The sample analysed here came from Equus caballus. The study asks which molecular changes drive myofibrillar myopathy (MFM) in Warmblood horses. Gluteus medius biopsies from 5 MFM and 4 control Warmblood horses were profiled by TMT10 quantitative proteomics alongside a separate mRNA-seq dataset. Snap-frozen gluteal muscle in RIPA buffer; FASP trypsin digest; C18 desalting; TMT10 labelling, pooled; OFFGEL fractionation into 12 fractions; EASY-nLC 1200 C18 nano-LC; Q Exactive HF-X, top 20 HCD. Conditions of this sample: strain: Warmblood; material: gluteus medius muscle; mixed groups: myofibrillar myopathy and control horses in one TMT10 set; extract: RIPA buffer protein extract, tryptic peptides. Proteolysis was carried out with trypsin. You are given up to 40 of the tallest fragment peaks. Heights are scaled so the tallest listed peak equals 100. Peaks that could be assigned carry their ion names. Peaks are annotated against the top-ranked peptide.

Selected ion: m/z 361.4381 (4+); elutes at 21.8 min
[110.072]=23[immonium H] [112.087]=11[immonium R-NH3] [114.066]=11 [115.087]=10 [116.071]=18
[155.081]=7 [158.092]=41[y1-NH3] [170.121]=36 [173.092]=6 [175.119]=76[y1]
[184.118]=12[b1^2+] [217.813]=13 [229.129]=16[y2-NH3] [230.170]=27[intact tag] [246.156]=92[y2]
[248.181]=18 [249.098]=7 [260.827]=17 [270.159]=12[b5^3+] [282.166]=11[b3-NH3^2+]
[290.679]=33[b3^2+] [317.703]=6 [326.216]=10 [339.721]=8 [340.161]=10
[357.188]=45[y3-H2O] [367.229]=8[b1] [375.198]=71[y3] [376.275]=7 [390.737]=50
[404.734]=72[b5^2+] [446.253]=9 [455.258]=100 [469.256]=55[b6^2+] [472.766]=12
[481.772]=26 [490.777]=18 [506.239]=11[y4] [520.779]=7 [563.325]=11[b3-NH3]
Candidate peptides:
1. [TMT6plex]-HGRVEEMEAR, probability 0.99
Mods: a TMT 6/10/11-plex tag on the N-terminus
Chemical formula: C56[13C]4H100N19[15N]O19S
Calculated mass: 1441.7299 Da
Share of listed intensity explained: 61%
Bonds covered: 7 of 9
Taxon: Equus caballus
Measured neutral mass: 1441.723 Da